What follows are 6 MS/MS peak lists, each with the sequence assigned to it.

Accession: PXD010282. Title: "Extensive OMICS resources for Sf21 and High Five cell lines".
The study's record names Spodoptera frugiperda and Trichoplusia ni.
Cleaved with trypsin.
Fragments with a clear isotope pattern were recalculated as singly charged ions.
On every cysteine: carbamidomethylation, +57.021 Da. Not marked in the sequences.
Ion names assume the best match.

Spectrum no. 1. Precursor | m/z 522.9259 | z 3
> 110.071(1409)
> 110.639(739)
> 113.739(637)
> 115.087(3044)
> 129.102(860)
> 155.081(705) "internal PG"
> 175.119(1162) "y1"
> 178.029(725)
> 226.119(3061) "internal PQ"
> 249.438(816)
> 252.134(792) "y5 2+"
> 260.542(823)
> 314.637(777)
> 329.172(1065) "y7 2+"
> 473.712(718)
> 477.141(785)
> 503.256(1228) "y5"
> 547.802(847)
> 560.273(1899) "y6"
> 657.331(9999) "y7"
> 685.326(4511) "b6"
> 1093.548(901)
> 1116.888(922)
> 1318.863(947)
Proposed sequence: RPQESSPQPGPSSGR - fairly high
Molecular formula: C63H103N23O24 | Mass error: +0.8 ppm | Residues whose order the peaks leave open: R1-S6, P7-Q8, P11-G14

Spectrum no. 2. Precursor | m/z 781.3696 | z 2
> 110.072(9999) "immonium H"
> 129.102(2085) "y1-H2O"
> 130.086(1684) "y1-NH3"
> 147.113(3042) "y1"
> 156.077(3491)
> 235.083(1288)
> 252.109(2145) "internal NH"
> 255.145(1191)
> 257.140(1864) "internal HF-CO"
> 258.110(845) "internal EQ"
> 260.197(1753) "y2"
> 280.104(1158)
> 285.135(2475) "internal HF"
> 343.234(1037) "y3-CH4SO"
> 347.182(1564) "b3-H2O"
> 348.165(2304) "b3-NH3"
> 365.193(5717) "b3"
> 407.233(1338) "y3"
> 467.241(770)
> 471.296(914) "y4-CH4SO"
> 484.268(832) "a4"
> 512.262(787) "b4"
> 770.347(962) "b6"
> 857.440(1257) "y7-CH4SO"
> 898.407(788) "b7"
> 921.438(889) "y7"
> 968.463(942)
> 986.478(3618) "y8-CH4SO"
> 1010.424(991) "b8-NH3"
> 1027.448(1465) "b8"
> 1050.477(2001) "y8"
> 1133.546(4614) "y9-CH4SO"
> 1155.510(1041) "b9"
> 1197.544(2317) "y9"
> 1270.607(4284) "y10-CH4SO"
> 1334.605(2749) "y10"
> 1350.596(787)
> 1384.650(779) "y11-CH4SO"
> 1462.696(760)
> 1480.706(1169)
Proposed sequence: INHFEEQEQM(+15.99)IK - high
Molecular formula: C67H104N18O23S | Mass error: +0.3 ppm | Residues whose order the peaks leave open: I1-N2

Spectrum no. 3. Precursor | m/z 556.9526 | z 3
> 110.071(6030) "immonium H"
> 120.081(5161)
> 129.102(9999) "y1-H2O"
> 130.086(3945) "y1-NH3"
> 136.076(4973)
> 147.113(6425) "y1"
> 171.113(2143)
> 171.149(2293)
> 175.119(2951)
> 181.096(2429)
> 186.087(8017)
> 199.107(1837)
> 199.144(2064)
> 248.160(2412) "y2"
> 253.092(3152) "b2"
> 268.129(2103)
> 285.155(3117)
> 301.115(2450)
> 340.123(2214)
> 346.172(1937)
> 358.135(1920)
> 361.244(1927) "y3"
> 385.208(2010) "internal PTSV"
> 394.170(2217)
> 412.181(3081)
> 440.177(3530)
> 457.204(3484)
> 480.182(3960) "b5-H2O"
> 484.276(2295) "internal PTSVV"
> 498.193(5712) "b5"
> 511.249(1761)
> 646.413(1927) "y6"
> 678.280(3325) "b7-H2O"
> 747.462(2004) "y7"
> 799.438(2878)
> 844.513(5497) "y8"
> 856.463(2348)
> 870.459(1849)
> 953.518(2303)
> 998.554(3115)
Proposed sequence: HDGTSPTEPTSVVITK - high
Molecular formula: C71H117N19O27 | Mass error: -0.4 ppm | Residues whose order the peaks leave open: H1-D2, G3-S5, P6-E8, S11-V13

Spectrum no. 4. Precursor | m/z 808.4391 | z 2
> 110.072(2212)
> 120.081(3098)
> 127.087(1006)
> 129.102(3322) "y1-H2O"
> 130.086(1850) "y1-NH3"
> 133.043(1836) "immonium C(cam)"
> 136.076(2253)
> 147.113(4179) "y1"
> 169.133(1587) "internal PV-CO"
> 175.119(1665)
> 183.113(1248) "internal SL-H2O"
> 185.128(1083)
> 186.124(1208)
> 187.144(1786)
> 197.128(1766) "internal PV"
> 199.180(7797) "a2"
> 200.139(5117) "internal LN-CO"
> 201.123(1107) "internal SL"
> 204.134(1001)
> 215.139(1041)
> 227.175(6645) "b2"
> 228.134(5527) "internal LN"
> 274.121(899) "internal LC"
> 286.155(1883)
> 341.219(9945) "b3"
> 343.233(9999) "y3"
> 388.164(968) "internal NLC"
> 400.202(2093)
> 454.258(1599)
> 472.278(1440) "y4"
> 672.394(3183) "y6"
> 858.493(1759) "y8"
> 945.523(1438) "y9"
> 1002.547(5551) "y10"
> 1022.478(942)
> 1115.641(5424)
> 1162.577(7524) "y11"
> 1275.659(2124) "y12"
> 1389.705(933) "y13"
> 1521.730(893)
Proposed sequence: ILNLCGSSVSLEPVK - high
Molecular formula: C70H122N18O23S | Mass error: -0.9 ppm | Residues whose order the peaks leave open: S8-V9, S10-L11, P13-V14

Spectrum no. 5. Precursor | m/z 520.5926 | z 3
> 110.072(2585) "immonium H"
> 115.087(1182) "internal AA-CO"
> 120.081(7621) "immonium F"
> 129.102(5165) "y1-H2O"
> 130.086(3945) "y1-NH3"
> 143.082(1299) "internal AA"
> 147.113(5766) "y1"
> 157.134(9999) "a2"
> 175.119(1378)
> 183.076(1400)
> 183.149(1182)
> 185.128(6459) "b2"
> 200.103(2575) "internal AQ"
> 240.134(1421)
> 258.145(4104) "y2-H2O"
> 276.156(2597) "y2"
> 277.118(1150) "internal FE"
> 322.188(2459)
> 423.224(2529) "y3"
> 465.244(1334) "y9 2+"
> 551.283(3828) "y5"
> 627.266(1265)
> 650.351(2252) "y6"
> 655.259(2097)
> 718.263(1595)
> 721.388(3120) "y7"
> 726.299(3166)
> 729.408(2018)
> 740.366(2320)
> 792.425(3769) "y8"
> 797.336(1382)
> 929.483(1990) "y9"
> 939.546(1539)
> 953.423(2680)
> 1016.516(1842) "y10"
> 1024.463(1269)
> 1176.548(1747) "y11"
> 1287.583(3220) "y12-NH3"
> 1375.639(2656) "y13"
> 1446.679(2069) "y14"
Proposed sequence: IAAQCSHAAVGAFEK - high
Molecular formula: C67H106N20O21S | Mass error: -0.2 ppm | Residues whose order the peaks leave open: A3-Q4, G11-A12

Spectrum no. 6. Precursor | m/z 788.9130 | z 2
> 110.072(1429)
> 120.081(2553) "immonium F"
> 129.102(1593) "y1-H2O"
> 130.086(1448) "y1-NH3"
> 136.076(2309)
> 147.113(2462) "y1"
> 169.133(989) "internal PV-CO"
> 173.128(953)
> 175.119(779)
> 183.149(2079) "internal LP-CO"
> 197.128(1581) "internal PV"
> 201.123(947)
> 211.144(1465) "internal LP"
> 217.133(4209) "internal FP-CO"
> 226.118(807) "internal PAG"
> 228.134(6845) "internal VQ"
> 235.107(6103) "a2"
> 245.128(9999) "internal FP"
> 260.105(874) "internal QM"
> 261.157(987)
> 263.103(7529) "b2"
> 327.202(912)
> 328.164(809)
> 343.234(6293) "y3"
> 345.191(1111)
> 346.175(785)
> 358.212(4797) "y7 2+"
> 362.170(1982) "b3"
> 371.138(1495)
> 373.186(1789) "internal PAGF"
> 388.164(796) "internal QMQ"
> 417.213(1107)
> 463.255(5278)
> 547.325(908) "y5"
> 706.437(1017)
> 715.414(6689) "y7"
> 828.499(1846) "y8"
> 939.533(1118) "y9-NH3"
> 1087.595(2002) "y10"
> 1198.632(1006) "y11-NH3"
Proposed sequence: DFVQMQLPAGFPVK - high
Molecular formula: C74H113N17O19S | Mass error: -0.3 ppm | Residues whose order the peaks leave open: D1-F2, M5-Q6, P8-A9, G10-F11, P12-V13